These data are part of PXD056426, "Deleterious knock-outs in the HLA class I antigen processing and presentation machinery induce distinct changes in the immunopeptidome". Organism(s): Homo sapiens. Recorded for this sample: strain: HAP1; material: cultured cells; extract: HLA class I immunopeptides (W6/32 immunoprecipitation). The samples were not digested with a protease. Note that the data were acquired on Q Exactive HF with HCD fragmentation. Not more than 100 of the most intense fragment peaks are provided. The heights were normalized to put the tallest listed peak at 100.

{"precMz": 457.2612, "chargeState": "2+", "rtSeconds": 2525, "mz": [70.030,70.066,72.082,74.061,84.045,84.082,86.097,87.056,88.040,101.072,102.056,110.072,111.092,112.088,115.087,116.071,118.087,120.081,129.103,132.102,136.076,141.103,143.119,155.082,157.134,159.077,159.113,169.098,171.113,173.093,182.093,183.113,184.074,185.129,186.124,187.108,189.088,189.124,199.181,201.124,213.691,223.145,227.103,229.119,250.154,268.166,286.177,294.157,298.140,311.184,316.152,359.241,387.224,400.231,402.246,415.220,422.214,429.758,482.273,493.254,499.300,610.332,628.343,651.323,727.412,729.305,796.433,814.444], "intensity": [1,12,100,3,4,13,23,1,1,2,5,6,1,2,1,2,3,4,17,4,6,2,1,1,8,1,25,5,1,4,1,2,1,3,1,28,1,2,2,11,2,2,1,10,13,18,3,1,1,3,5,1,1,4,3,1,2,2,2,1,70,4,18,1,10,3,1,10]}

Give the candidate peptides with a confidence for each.
KGQKGEPAV
Estimated probability: 85%
Runners-up: TLAGREPGI (10%)
Different peptides fit this precursor.

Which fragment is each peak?
118.087 y1
189.124 y2
286.177 y3
415.220 y4
186.124 b2
499.300 b5
250.154 b5^2
628.343 b6
796.433 b8
171.113 y2-H2O
268.166 y3-H2O
169.098 b2-NH3
482.273 b5-NH3
610.332 b6-H2O
227.103 int. EP
298.140 int. EPA
70.066 Imm-P
72.082 Imm-V
84.045 Imm-E-H2O
84.082 Imm-K-NH3
101.072 Imm-Q
102.056 Imm-E

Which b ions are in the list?
b2, b5, b6 and b8.

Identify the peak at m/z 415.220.
The peak at m/z 415.220 comes from y4, that is, the last 4 residues (EPAV), charge 1+.